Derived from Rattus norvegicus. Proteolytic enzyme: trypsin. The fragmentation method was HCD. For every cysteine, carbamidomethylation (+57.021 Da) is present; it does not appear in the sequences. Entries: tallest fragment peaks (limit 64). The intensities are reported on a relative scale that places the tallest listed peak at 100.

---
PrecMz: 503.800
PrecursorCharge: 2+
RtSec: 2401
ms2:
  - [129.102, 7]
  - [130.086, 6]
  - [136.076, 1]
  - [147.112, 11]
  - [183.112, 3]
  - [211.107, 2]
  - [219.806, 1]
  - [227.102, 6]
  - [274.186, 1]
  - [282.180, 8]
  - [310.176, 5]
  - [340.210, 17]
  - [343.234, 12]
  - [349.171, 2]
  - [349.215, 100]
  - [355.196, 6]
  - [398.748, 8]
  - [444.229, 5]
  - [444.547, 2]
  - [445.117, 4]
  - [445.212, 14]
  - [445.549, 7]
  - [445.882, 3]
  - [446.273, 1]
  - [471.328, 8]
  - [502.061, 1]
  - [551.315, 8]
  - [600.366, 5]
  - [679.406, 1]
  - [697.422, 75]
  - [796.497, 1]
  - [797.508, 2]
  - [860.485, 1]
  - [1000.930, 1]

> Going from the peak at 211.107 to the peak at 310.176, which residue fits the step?
The gap comes to 99.069. The residue that fits is valine (V), residue mass 99.068.

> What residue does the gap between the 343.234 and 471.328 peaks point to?
The residue matching the gap of 128.094 is lysine (K), residue mass 128.095.

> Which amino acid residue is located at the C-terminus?
K, that is, lysine.

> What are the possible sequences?
(pyro)-QVVPEKPVK
ID confidence: 0.99

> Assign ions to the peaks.
349.215 y6++, 697.422 y6, 340.210 y6-H2O++, 343.234 y3, 147.112 y1, 471.328 y4, 398.748 y7++, 282.180 a3, 551.315 internal PEKPV, 129.102 y1-H2O, 355.196 internal PEK, 227.102 internal PE, 130.086 y1-NH3, 600.366 y5, 310.176 b3, 183.112 a2, 211.107 b2, 860.485 b8, 796.497 y7, 679.406 y6-H2O